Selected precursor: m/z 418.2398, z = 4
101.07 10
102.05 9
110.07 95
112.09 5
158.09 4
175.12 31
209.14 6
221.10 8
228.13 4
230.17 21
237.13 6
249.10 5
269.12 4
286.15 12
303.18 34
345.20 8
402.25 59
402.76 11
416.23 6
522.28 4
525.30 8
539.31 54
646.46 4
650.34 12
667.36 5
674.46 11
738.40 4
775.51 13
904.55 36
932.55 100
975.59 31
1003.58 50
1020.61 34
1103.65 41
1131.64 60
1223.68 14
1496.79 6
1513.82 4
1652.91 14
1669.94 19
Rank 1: (+229.16)-SK(+229.16)EEAQHVQR (almost certain)
PTMs: a TMT 6/10/11-plex tag on the N-terminus and a TMT 6/10/11-plex tag on K2; Elemental formula: C65[13C]8H122N20[15N]2O22; Monoisotopic mass: 1668.9313 Da; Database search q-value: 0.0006; Protein match: Complement component C1q receptor (CD93, Q9NPY3); Location: 65-74
Ions assigned:
175.12,y1
303.18,y2
402.25,y3
539.31,y4
667.36,y5
738.40,y6
674.46,b2
932.55,b4
1003.58,b5
1131.64,b6
158.09,y1-NH3
286.15,y2-NH3
522.28,y4-NH3
650.34,y5-NH3
646.46,a2
775.51,a3
904.55,a4
975.59,a5
1103.65,a6
1669.94,parent
209.14,int. HV-CO
228.13,int. VQ
237.13,int. HV
101.07,Imm-Q
102.05,Imm-E
110.07,Imm-H
112.09,Imm-R-NH3
230.17,tag ion

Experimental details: The origin of the sample is Homo sapiens. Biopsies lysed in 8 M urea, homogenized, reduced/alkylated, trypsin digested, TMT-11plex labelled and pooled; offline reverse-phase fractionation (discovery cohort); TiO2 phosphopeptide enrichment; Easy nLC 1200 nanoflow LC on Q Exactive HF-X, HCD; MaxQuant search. Sample details: material: esophageal biopsy; multiplexed: Barrett's esophagus, paired adjacent normal and non-Barrett's control biopsies. The digesting enzyme was trypsin. The instrument in this experiment was Q Exactive HF-X. Processing: isotope clusters collapsed and converted to charge 1; other peaks left as measured.